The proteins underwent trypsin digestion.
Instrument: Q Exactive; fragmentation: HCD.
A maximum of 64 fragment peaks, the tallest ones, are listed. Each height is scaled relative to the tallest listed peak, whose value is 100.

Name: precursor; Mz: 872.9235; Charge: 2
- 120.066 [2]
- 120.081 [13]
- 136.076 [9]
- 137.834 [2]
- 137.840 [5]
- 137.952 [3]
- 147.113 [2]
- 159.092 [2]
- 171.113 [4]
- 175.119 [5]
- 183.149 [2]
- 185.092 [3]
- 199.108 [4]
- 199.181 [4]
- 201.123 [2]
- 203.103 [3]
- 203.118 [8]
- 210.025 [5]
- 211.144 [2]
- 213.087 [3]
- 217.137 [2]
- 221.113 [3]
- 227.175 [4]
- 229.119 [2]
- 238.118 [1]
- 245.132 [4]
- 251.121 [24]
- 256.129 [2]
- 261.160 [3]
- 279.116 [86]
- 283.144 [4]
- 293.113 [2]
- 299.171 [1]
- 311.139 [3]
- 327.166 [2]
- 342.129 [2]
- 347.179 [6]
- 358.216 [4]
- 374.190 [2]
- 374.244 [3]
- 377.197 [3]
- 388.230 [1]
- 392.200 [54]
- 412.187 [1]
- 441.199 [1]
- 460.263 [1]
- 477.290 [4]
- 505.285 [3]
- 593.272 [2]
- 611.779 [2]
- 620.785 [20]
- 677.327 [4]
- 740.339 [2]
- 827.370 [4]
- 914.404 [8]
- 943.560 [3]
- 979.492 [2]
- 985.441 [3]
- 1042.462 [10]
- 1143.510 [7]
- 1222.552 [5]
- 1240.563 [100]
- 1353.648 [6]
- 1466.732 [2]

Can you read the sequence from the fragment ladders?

The neutral mass of the precursor (m/z 872.9235, 2+) is 1743.832 Da.

y-ion ladder, read starting at the C-terminus, from H2O plus a proton (19.018):
y1 175.119: +156.101 = R
y3 377.197: +202.078 = a gap (could be A + M, or D + S, or T + T, in either order)
y5 593.272: +216.075 = a gap (could be D + T, or E + S, in either order)
y6 740.339: +147.067 = F
y7 827.370: +87.031 = S
y8 914.404: +87.034 = S
y9 985.441: +71.037 = A
y10 1042.462: +57.021 = G
y11 1143.510: +101.048 = T
y12 1240.563: +97.053 = P
y13 1353.648: +113.085 = L/I
y14 1466.732: +113.084 = L/I
End of the y ladder to MH+: 278.11 = a gap (could be D + Y, or F + M, in either order)

b-ion series, N-terminus onward, starting at 1.007 (a proton):
b2 279.116: +278.109 = a gap (could be D + Y, or F + M, in either order)
b3 392.200: +113.084 = L/I
b4 505.285: +113.085 = L/I

These steps get as far as [278.109]LLPTGASSF[216.075][202.078]R, leaving the gaps open. L = Leu or Ile.

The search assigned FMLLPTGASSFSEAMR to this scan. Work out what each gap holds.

Gap 278.109 -> FM (278.109)
Gap 216.075 -> SE (216.075)
Gap 202.078 -> AM (202.078)
Peptide mass: 1743.832 Da (calculated).

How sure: 0.99
Marked peaks: 120.081 imm(F); 171.113 int. PT-CO; 175.119 y1; 183.149 int. LP-CO; 199.108 int. PT; 199.181 int. LL-CO; 211.144 int. LP; 217.137 int. ML-CO; 227.175 int. LL; 238.118 int. PTG-H2O; 245.132 int. ML; 251.121 a2; 256.129 int. PTG; 279.116 b2; 327.166 int. PTGA; 358.216 int. MLL; 374.190 b3-H2O; 377.197 y3; 392.200 b3; 477.290 a4; 505.285 b4; 593.272 y5; 611.779 y12-H2O 2+; 620.785 y12 2+; 677.327 y13 2+; 740.339 y6; 827.370 y7; 914.404 y8; 985.441 y9; 1042.462 y10; 1143.510 y11; 1222.552 y12-H2O; 1240.563 y12; 1353.648 y13; 1466.732 y14